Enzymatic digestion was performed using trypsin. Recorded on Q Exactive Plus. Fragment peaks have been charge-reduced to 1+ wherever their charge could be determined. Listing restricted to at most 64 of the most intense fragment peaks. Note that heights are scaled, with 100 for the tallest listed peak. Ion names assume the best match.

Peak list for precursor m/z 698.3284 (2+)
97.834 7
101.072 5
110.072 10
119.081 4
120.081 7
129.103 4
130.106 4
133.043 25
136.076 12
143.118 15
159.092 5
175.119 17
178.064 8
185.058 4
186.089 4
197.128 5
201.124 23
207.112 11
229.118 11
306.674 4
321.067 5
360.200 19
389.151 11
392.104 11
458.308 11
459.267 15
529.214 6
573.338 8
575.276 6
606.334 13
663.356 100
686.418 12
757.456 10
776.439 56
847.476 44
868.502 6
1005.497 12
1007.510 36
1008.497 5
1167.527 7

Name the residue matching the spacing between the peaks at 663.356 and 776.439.
The residue mass of leucine or isoleucine (L/I) is 113.084, which matches the gap of 113.083.

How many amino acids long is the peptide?
Peptide length = 12 residues.

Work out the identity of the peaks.
imm(Q): 101.072
imm(F): 120.081
imm(C(cam)): 133.043
y1: 175.119
internal GQ: 186.089
a2: 201.124
b2: 229.118
internal C[Carbamidomethyl]C[Carbamidomethyl]: 321.067
y3: 360.200
b3: 389.151
internal C[Carbamidomethyl]C[Carbamidomethyl]A: 392.104
y4: 459.267
y5: 606.334
y6: 663.356
y7: 776.439
y8: 847.476
y9: 1007.510
y10: 1167.527

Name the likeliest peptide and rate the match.
DLC[Carbamidomethyl]C[Carbamidomethyl]ALGFVGQR
Conf.: very high
Lower-ranked matches: n/a

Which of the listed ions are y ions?
y1, y3, y4, y5, y6, y7, y8, y9 and y10.